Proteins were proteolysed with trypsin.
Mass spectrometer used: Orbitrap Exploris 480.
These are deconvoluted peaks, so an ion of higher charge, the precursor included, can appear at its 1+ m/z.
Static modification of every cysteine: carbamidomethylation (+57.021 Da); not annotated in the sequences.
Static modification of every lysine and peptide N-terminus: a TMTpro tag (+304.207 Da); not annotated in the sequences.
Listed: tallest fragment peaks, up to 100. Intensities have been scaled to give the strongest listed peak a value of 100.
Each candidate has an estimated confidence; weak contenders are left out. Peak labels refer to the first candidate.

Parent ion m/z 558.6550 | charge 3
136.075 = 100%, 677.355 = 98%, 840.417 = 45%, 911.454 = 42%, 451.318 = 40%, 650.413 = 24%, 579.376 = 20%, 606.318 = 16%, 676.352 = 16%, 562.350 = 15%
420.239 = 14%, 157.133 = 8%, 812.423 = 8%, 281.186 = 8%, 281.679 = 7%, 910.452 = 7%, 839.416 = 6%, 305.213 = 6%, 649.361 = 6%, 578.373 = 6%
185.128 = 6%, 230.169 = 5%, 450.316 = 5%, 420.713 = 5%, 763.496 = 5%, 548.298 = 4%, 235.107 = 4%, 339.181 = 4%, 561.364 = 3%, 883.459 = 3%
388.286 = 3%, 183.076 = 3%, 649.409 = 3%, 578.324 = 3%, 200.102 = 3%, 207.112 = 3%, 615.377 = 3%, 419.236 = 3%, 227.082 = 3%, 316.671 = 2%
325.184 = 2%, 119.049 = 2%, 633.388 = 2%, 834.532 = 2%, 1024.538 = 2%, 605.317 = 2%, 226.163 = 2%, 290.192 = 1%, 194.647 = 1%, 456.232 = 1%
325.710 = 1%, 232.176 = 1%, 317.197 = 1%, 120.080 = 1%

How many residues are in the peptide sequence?
It contains 9 residues.

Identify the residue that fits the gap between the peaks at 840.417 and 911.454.
The spacing comes out at 71.037. That corresponds to alanine (A), residue mass 71.037.

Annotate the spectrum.
Imm-Y = 136.08; int. AL-28 = 157.13; int. AL = 185.13; int. AQ = 200.10; int. AY-28 = 207.11; y1(2+) = 226.16; int. AY = 235.11; y2-17(2+) = 281.68; y2(2+) = 290.19; tag ion = 305.21; y3-17(2+) = 317.20; y3(2+) = 325.71; b1 = 420.24; y1 = 451.32; y2-18 = 561.36; y2-17 = 562.35; a2 = 578.32; y2 = 579.38; b2 = 606.32; y3-17 = 633.39; a3 = 649.36; y3 = 650.41; b3 = 677.36; y4 = 763.50; a4 = 812.42; y5 = 834.53; b4 = 840.42; a5 = 883.46; b5 = 911.45; b6 = 1024.54

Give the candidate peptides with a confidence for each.
DWAYALAQK
Confidence: 99%

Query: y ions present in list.
y1, y2, y3, y4 and y5.

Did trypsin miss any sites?
None.

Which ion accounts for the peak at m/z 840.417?
At m/z 840.417: b4, corresponding to the first 4 residues (DWAY), charge 1+.

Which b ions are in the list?
b1, b2, b3, b4, b5 and b6.